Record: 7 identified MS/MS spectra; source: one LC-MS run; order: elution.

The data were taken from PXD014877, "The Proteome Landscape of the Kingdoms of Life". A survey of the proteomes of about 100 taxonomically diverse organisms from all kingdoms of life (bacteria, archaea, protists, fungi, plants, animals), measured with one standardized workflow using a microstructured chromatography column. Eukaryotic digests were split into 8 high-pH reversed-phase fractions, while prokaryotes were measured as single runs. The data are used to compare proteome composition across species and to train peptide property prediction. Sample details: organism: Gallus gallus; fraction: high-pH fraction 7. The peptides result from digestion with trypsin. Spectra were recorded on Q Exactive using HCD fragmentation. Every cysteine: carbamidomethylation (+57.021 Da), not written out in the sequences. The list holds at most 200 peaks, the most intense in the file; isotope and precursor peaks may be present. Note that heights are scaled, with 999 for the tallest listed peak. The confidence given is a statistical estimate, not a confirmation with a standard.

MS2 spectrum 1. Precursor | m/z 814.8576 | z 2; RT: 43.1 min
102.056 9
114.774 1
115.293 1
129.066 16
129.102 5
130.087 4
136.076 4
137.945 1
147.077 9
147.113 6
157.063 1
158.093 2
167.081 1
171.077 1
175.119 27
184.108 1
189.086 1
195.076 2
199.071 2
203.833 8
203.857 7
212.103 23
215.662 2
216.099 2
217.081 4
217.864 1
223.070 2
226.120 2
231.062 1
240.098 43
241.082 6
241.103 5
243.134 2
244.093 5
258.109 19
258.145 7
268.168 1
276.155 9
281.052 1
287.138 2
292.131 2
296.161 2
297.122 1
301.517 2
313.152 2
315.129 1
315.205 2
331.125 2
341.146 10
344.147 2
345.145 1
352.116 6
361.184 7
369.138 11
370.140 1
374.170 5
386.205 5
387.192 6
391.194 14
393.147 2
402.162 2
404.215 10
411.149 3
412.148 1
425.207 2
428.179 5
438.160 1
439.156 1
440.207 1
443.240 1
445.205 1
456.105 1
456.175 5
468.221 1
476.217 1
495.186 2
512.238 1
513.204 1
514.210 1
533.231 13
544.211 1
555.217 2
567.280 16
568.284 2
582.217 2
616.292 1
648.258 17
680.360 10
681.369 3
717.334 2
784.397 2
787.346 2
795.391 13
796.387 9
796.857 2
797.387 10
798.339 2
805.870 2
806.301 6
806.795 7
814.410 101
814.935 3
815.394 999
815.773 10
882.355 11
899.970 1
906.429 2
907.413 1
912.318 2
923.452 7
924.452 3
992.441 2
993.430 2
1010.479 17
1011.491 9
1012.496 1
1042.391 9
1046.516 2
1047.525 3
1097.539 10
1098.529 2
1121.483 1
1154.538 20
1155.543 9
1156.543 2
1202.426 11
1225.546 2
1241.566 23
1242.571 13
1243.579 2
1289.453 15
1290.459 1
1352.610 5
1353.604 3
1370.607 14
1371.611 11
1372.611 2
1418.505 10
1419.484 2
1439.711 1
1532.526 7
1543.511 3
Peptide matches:
* EQESGSSQDLYQEK via the M+1 peak | confident
PTMs: none | Calculated monoisotopic mass: 1626.7009 Da | Bonds covered: 11 of 13
Peaks accounted for: a1 at 102.056, y1-H2O at 129.102, y1-NH3 at 130.087, immonium Y at 136.076, y1 at 147.113, internal ES-CO at 189.086, internal ES-H2O at 199.071, internal SQ at 216.099, internal ES at 217.081, b2-H2O at 240.098, b2-NH3 at 241.082, b2-H2O+i at 241.103, internal QD at 244.093, b2 at 258.109, y2-H2O at 258.145, y2 at 276.155, internal YQ at 292.131, internal SQD at 331.125, b3-H2O at 369.138, b3-H2O+i at 370.140, y3-H2O at 386.205, y3-NH3 at 387.192, internal QESG at 402.162, y3 at 404.215, b4-H2O at 456.175, b5-H2O at 513.204, b5-H2O+i at 514.210, y4 at 567.280, y4+i at 568.284, y5 at 680.360, y5+i at 681.369, y6 at 795.391, y7-NH3 at 906.429, y7 at 923.452, y7+i at 924.452, y8 at 1010.479, y8+i at 1011.491, y8+2i at 1012.496, y10 at 1154.538, y10+i at 1155.543, y10+2i at 1156.543, y11 at 1241.566, y11+i at 1242.571, y11+2i at 1243.579, y12-H2O at 1352.610, y12-H2O+i at 1353.604, y12 at 1370.607, y12+i at 1371.611, y12+2i at 1372.611

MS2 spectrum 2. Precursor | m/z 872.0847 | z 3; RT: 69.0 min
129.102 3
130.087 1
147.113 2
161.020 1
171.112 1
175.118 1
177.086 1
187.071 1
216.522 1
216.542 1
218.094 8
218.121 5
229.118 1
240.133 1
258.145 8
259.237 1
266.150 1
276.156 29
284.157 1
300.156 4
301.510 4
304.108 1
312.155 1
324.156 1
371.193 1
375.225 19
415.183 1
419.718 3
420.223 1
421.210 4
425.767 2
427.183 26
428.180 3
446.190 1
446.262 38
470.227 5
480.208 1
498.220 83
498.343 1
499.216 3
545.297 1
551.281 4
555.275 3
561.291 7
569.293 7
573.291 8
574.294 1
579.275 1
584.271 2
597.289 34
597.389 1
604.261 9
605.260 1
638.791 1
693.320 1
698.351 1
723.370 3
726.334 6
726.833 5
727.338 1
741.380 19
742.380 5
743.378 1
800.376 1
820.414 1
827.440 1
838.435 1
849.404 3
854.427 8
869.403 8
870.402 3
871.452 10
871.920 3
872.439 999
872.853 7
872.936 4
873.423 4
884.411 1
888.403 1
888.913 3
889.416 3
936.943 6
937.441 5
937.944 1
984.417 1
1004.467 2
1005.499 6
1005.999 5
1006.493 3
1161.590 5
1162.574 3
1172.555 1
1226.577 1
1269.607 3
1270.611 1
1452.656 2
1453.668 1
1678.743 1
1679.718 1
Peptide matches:
* KEESVPAPPPEPENKDPPAPSQDAS via the M+1 peak | probable
PTMs: none | Calculated monoisotopic mass: 2612.2242 Da | Bonds covered: 11 of 24
Peaks accounted for: y2 at 177.086, b2-H2O at 240.133, b2 at 258.145, internal PAP at 266.150, internal PPE at 324.156, b7^2 at 371.193, b8^2 at 419.718, b8^2+i at 420.223, internal PPPE at 421.210, internal PSQD at 428.180, internal PSQDA at 499.216, a5 at 545.297, b5-H2O at 555.275, b5 at 573.291, b5+i at 574.294, internal PENKD at 584.271, y6 at 604.261, y6+i at 605.260, b7-H2O at 723.370, b7 at 741.380, b7+i at 742.380, b7+2i at 743.378, b8-H2O at 820.414, b8 at 838.435, y9 at 869.403, y9+i at 870.402, y17^2 at 888.403, y18^2 at 936.943, y18^2+i at 937.441, y18^2+2i at 937.944, y10 at 984.417, b19^2 at 1005.499, b19^2+i at 1005.999, b19^2+2i at 1006.493, b11 at 1161.590, y12 at 1226.577, y14 at 1452.656, y14+i at 1453.668, y16 at 1678.743

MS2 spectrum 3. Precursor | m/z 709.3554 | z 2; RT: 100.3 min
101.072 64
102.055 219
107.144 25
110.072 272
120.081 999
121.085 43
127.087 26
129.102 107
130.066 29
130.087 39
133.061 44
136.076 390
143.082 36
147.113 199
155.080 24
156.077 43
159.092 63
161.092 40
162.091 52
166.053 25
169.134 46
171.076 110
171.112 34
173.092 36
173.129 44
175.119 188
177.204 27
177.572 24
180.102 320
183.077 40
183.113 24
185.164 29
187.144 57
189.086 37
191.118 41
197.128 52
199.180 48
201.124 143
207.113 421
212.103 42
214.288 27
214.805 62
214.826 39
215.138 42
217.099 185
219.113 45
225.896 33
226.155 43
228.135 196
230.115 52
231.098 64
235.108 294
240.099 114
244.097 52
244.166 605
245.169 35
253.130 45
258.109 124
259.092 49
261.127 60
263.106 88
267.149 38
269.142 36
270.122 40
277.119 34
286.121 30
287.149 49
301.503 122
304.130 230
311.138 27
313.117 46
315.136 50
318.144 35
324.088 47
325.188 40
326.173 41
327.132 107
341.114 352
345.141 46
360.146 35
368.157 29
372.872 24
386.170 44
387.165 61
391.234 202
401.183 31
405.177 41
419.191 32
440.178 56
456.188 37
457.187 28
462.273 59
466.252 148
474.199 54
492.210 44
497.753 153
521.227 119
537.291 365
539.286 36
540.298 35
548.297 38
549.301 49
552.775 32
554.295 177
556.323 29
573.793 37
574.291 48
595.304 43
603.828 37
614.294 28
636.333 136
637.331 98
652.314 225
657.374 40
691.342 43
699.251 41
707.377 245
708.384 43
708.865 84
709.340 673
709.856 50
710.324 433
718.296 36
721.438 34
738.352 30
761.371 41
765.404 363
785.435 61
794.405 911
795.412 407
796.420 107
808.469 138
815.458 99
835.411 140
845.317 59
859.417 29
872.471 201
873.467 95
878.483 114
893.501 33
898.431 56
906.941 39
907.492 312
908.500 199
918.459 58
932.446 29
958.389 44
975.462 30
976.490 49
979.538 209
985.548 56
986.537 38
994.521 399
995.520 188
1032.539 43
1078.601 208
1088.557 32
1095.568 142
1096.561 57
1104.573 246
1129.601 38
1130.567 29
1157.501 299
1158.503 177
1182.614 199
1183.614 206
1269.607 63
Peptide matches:
* FSSTSISASSAFPK via the M+1 peak | confident
PTMs: none | Calculated monoisotopic mass: 1415.6933 Da | Bonds covered: 12 of 13
Peaks accounted for: immonium F at 120.081, immonium F+i at 121.085, y1-H2O at 129.102, y1-NH3 at 130.087, y1 at 147.113, a2 at 207.113, b2-H2O at 217.099, y2-H2O at 226.155, b2 at 235.108, y2 at 244.166, y2+i at 245.169, b3-H2O at 304.130, y3 at 391.234, b4-H2O at 405.177, y4 at 462.273, b5-H2O at 492.210, y11-H2O^2 at 539.286, y11^2 at 548.297, y5 at 549.301, y6 at 636.333, y6+i at 637.331, y7 at 707.377, y7+i at 708.384, y8 at 794.405, y8+i at 795.412, y8+2i at 796.420, y9 at 907.492, y9+i at 908.500, y10 at 994.521, y10+i at 995.520, y11 at 1095.568, y12 at 1182.614, y12+i at 1183.614

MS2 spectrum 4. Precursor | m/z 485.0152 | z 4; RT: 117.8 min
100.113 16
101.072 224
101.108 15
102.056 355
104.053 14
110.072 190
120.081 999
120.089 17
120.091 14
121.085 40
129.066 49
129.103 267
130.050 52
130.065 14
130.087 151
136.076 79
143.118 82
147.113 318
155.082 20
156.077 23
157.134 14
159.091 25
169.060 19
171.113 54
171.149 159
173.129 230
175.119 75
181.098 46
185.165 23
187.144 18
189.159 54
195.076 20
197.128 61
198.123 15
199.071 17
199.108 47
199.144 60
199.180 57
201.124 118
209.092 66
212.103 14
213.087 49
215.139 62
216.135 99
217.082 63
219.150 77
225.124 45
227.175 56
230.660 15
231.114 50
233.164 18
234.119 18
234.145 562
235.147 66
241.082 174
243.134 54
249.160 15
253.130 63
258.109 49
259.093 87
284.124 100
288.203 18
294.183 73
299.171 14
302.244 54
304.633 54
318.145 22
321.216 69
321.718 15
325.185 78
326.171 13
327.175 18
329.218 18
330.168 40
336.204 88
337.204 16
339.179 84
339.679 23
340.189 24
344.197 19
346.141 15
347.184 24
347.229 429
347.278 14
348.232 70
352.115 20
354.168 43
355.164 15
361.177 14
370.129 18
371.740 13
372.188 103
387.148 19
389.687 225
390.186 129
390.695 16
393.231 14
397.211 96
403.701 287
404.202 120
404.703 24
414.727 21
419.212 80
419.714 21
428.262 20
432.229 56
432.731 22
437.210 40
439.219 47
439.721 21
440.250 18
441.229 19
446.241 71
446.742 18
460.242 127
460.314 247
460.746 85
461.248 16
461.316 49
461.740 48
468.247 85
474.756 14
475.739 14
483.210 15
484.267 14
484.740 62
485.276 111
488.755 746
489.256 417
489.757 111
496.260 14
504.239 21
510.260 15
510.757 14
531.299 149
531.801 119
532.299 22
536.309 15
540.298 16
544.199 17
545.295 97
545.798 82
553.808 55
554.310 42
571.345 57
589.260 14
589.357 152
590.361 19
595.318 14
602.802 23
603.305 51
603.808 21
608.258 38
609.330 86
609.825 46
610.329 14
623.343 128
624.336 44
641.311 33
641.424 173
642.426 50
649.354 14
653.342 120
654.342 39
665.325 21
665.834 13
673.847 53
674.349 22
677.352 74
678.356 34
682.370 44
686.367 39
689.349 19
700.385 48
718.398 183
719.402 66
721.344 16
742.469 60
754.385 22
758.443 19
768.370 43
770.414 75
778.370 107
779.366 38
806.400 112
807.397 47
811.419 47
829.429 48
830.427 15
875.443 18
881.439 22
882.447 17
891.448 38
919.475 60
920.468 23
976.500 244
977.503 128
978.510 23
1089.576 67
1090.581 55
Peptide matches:
* VVHGFHELGIQEEILSK via the M+2 peak | confident
PTMs: none | Calculated monoisotopic mass: 1934.0262 Da | Bonds covered: 14 of 16
Peaks accounted for: immonium Q at 101.072, immonium K at 101.108, immonium E at 102.056, immonium H at 110.072, immonium F at 120.081, immonium F+i at 121.085, y1-H2O at 129.103, y1-NH3 at 130.087, internal LG-CO at 143.118, y1 at 147.113, internal LG at 171.113, a2 at 171.149, internal LS-CO at 173.129, b2 at 199.144, internal IL-CO at 199.180, internal LS at 201.124, internal EL-CO at 215.139, y2-H2O at 216.135, internal EL-H2O at 225.124, internal IL at 227.175, y4^2 at 230.660, y2 at 234.145, y2+i at 235.147, internal EE-H2O at 241.082, internal EL at 243.134, internal QE at 258.109, internal EE at 259.093, internal GIQ at 299.171, b9^3 at 326.171, y3-H2O at 329.218, b3 at 336.204, b3+i at 337.204, b6^2 at 339.179, b6^2+i at 339.679, y3 at 347.229, y3+i at 348.232, b7^2 at 403.701, b7^2+i at 404.202, b7^2+2i at 404.703, y7-H2O^2 at 414.727, b8^2 at 460.242, y4 at 460.314, b8^2+i at 460.746, b8^2+2i at 461.248, y4+i at 461.316, b9^2 at 488.755, b9^2+i at 489.256, b9^2+2i at 489.757, b5 at 540.298, b10^2 at 545.295, b10^2+i at 545.798, y5-H2O at 571.345, y5 at 589.357, y5+i at 590.361, b11^2 at 609.330, a6 at 649.354, b12^2 at 673.847, b12^2+i at 674.349, b6 at 677.352, b6+i at 678.356, y6-H2O at 700.385, y6 at 718.398, y6+i at 719.402, b7 at 806.400, b7+i at 807.397, y7-NH3 at 829.429, y7-NH3+i at 830.427, b8 at 919.475, b9 at 976.500, b9+i at 977.503, b9+2i at 978.510, b10 at 1089.576, b10+i at 1090.581

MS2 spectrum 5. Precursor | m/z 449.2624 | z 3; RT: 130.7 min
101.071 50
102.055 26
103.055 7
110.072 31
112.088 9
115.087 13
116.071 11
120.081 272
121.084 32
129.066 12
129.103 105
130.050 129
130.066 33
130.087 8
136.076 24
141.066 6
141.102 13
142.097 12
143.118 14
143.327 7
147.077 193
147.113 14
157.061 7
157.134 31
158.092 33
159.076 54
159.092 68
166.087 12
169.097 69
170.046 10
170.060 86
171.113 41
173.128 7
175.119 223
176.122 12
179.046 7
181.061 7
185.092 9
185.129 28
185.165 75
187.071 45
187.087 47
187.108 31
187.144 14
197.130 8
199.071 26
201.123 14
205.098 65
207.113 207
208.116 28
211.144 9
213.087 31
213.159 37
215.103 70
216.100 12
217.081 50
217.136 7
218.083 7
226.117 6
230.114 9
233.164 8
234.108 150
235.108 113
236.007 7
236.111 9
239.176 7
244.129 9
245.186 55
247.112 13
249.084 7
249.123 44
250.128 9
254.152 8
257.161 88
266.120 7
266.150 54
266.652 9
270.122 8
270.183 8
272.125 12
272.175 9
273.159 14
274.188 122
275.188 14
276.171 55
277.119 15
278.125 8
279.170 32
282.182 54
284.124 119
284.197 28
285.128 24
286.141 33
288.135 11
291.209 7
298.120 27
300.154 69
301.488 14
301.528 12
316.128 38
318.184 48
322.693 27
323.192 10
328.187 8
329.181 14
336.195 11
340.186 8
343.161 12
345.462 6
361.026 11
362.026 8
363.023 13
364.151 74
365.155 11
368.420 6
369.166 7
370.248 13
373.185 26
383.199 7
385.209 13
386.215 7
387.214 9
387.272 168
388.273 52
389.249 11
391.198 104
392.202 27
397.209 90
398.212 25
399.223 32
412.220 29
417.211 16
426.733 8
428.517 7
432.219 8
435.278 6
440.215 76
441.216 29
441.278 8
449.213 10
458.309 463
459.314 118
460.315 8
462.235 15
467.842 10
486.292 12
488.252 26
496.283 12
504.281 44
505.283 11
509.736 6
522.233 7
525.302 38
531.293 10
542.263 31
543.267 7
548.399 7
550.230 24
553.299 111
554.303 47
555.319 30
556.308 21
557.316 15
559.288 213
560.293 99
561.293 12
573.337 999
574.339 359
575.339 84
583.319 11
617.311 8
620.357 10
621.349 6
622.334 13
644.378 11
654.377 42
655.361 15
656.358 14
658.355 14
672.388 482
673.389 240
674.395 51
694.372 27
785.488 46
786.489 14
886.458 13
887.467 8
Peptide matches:
* FKDPALVDALVR via the M+2 peak | confident
PTMs: none | Calculated monoisotopic mass: 1342.7609 Da | Bonds covered: 9 of 11
Peaks accounted for: immonium R-NH3 at 112.088, immonium F at 120.081, immonium F+i at 121.084, internal PA-CO at 141.102, internal AL-CO at 157.134, y1-NH3 at 158.092, internal DA-CO at 159.076, internal PA at 169.097, y1 at 175.119, y1+i at 176.122, internal DP-CO at 185.092, internal AL at 185.129, internal LV-CO at 185.165, internal DA at 187.071, internal VD-CO at 187.108, internal DP at 213.087, internal LV at 213.159, internal VD at 215.103, internal KD at 244.129, y2-NH3 at 257.161, y2 at 274.188, y2+i at 275.188, b2 at 276.171, internal PAL at 282.182, internal DPA at 284.124, internal ALV at 284.197, internal DPA+i at 285.128, internal VDA at 286.141, internal DAL at 300.154, internal LVD at 328.187, y3-NH3 at 370.248, b3-H2O at 373.185, y3 at 387.272, y3+i at 388.273, b3 at 391.198, b3+i at 392.202, internal DPAL at 397.209, internal DPAL+i at 398.212, internal ALVD at 399.223, internal KDPA at 412.220, y4-NH3 at 441.278, y4 at 458.309, y4+i at 459.314, y4+2i at 460.315, b4 at 488.252, a5 at 531.293, b5-NH3 at 542.263, b5-NH3+i at 543.267, y5-NH3 at 556.308, y5-NH3+i at 557.316, b5 at 559.288, b5+i at 560.293, b5+2i at 561.293, y5 at 573.337, y5+i at 574.339, y5+2i at 575.339, precursor^2 at 672.388, y7 at 785.488, y7+i at 786.489

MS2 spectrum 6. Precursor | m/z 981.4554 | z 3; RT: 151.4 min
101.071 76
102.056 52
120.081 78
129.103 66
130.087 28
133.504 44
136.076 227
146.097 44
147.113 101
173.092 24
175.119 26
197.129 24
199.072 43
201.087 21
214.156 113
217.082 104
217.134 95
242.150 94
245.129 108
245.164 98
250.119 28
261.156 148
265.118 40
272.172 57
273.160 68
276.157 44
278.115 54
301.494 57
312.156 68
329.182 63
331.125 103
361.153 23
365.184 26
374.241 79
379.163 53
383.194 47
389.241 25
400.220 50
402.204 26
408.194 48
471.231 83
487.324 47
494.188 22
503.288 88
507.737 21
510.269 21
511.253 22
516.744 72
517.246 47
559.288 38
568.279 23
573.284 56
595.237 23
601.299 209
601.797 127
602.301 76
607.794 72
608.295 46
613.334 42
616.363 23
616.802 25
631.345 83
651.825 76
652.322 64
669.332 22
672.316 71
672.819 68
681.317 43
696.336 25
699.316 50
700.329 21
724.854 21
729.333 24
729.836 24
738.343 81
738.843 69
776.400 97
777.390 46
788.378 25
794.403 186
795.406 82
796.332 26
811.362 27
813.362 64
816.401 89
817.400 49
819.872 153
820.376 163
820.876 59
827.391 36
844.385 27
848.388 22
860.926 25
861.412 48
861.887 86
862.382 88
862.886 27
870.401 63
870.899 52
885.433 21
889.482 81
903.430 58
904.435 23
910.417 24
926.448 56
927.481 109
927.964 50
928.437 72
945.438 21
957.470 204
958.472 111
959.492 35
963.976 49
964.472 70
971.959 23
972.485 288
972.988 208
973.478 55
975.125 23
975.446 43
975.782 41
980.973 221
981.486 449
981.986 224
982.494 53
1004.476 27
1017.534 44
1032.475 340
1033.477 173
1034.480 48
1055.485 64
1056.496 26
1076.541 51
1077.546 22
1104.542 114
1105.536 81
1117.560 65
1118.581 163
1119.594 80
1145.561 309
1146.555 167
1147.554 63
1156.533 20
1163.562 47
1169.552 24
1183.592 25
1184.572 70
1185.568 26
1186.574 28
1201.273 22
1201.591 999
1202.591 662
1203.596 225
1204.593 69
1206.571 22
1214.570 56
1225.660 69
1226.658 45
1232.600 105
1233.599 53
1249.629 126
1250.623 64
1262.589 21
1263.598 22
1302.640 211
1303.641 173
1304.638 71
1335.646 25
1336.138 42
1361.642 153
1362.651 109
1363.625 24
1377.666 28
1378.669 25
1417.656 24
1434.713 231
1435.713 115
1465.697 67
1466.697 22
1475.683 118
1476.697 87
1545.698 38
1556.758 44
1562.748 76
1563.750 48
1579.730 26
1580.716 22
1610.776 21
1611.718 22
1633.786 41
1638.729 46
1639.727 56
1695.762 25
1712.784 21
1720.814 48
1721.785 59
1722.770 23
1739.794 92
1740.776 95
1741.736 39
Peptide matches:
* AENRPTFSEISENYTPFYYQNLEK via the M+2 peak | probable
PTMs: none | Calculated monoisotopic mass: 2939.3614 Da | Bonds covered: 21 of 23
Peaks accounted for: immonium Q at 101.071, immonium E at 102.056, immonium F at 120.081, y1-H2O at 129.103, y1-NH3 at 130.087, immonium Y at 136.076, y1 at 147.113, a2 at 173.092, internal SE-H2O at 199.072, b2 at 201.087, internal SE at 217.082, internal PF-CO at 217.134, internal PF at 245.129, internal NY-CO at 250.119, internal YT at 265.118, y2 at 276.157, internal NY at 278.115, internal SEN at 331.125, internal NYT-H2O at 361.153, internal NYT at 379.163, y3 at 389.241, internal PFY at 408.194, b4 at 471.231, internal SENY at 494.188, y4 at 503.288, b9-H2O^2 at 507.737, b9^2 at 516.744, b9^2+i at 517.246, b5 at 568.279, b10^2 at 573.284, y9^2 at 601.299, y9^2+i at 601.797, y9^2+2i at 602.301, b11-H2O^2 at 607.794, b11-H2O^2+i at 608.295, y5-H2O at 613.334, b11^2 at 616.802, y5 at 631.345, y10^2 at 651.825, y10^2+i at 652.322, b6 at 669.332, b12-H2O^2 at 672.316, b12-H2O^2+i at 672.819, b12^2 at 681.317, internal PFYYQ at 699.316, b13-H2O^2 at 729.333, b13-NH3^2 at 729.836, b13^2 at 738.343, b13^2+i at 738.843, y6-H2O at 776.400, y6-NH3 at 777.390, y6 at 794.403, y6+i at 795.406, b14-NH3^2 at 811.362, internal PFYYQN at 813.362, b7 at 816.401, b7+i at 817.400, b14^2 at 819.872, b14^2+i at 820.376, b14^2+2i at 820.876, b15-NH3^2 at 861.887, b15-NH3^2+i at 862.382, b15-NH3^2+2i at 862.886, b15^2 at 870.401, b15^2+i at 870.899, b8-H2O at 885.433, b8 at 903.430, b8+i at 904.435, b16-NH3^2 at 910.417, y7 at 957.470, y7+i at 958.472, precursor-NH3^3 at 975.125, a9 at 1004.476, b9 at 1032.475, b9+i at 1033.477, b9+2i at 1034.480, y8 at 1104.542, y8+i at 1105.536, a10 at 1117.560, b10 at 1145.561, b10+i at 1146.555, b10+2i at 1147.554, y9-H2O at 1183.592, y9-NH3 at 1184.572, y9-NH3+i at 1185.568, y9-NH3+2i at 1186.574, y9 at 1201.591, y9+i at 1202.591, y9+2i at 1203.596, a11 at 1204.593, b11-H2O at 1214.570, b11 at 1232.600, b11+i at 1233.599, y10 at 1302.640, y10+i at 1303.641, y10+2i at 1304.638, b12 at 1361.642, b12+i at 1362.651, y11 at 1465.697, y11+i at 1466.697, b13 at 1475.683, b13+i at 1476.697, y12 at 1579.730, b14 at 1638.729, b14+i at 1639.727, b15-H2O at 1721.785, b15 at 1739.794

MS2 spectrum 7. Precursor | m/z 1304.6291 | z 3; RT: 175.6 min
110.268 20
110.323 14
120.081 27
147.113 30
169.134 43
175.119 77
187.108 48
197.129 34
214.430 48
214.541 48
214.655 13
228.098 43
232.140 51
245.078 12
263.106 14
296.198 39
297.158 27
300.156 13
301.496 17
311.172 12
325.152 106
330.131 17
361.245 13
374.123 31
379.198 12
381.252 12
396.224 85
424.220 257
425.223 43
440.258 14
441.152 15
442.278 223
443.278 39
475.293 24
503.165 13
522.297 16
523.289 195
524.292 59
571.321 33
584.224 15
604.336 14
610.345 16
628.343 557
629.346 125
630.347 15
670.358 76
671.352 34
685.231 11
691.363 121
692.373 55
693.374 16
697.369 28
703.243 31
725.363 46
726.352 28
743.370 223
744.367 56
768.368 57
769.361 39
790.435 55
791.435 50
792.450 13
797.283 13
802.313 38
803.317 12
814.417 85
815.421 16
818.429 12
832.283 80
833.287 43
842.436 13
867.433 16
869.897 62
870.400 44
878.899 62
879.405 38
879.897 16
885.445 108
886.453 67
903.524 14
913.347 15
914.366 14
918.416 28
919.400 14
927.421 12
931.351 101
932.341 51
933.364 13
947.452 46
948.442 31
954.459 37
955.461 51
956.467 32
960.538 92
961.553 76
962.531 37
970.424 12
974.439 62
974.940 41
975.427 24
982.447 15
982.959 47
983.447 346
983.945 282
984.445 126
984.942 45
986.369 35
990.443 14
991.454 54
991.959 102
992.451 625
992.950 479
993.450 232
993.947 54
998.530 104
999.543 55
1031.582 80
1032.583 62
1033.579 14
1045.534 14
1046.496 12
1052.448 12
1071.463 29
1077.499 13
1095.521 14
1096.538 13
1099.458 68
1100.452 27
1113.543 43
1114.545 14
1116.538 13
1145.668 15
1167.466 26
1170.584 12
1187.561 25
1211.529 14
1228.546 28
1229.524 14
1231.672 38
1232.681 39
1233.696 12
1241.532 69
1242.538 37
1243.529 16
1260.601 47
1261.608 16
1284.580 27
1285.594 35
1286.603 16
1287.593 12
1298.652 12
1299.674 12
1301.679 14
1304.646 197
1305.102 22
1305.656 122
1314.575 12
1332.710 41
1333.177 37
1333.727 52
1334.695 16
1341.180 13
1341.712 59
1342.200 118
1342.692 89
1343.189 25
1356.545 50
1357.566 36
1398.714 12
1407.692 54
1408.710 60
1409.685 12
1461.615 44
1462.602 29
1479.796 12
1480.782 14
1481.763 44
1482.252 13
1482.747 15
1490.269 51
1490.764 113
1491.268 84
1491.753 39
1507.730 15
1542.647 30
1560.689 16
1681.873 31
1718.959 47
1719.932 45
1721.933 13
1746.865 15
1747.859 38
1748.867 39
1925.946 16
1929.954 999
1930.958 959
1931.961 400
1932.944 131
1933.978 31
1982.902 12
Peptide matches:
* EAEEEDEVPSLPLGLTGAFEDN(+0.98)SFTSLAGLVSENTLK via the M+2 peak | probable
PTMs: deamidation on N22 | Calculated monoisotopic mass: 3908.8579 Da | Bonds covered: 17 of 36
Peaks accounted for: immonium F at 120.081, y1 at 147.113, b3 at 330.131, y3 at 361.245, y4 at 475.293, y5 at 604.336, b6-H2O at 685.231, y6 at 691.363, y6+i at 692.373, y6+2i at 693.374, b6 at 703.243, y7 at 790.435, y7+i at 791.435, b7 at 832.283, b7+i at 833.287, y8 at 903.524, b8-H2O at 913.347, b8 at 931.351, y18-H2O^2 at 954.459, y9 at 960.538, y10 at 1031.582, y10+i at 1032.583, y10+2i at 1033.579, b11 at 1228.546, y26-NH3^2 at 1333.177, y14 at 1479.796, y29-NH3^2 at 1481.763, y29-NH3^2+i at 1482.252, y29-NH3^2+2i at 1482.747, y29^2 at 1490.269, y29^2+i at 1490.764, y29^2+2i at 1491.268, y16 at 1681.873, y18 at 1925.946